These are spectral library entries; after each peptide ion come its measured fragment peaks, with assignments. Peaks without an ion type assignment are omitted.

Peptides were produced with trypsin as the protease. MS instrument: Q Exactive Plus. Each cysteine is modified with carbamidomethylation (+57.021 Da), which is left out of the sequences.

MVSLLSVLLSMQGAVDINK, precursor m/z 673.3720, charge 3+
191.085 9 internal SM-CO
201.124 14 internal SL
203.121 49 a(2)
219.079 9 internal SM
231.116 15 b(2)
261.155 26 y(2)
282.181 7 internal VSL-H2O
296.195 7 internal SLL-H2O
300.192 7 internal VSL
314.206 9 internal SLL
318.148 9 b(3)
374.238 12 y(3)
413.220 12 b(4)-H2O
413.724 12 y(8)-H2O^2
489.266 26 y(4)
544.317 7 b(5)
588.335 16 y(5)
613.330 14 b(6)-H2O
659.368 16 y(6)
694.389 8 y(13)^2
712.402 26 b(7)-H2O
716.392 100 y(7)
730.409 7 b(7)
825.488 8 b(8)-H2O
827.426 38 y(8)-NH3
843.489 12 b(8)
844.454 29 y(8)
975.484 18 y(9)
1062.523 63 y(10)
1175.602 16 y(11)
1288.683 7 y(12)
Probability correct: 99%